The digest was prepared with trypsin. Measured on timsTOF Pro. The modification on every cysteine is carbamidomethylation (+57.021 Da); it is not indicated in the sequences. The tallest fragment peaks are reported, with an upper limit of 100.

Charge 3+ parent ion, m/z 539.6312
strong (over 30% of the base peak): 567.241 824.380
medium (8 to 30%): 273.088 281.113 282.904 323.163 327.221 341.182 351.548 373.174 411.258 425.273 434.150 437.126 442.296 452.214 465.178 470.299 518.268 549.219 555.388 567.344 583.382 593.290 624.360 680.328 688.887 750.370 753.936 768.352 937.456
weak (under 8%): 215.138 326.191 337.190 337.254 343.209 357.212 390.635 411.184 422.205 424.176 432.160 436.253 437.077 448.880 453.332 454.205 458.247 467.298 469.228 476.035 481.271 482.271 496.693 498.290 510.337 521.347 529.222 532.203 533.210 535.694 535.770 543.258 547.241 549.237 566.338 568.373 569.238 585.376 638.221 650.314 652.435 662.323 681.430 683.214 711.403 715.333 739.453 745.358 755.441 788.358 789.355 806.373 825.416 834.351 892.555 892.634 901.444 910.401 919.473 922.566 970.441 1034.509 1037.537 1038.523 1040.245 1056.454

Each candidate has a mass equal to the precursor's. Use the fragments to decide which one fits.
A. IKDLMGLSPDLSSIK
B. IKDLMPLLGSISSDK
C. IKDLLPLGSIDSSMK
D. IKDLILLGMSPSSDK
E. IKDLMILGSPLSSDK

IKDLLPLGSIDSSMK, labeled C.

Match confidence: very high, 99%
Labelled peaks:
mz,ion
357.212,b(3)
452.214,y(4)
469.228,y(9)(2+)
470.299,b(4)
549.237,y(5)-H2O
555.388,a(5)
567.241,y(5)
583.382,b(5)
662.323,y(6)-H2O
680.328,y(6)
806.373,y(8)-H2O
824.380,y(8)
919.473,y(9)-H2O
937.456,y(9)
1034.509,y(10)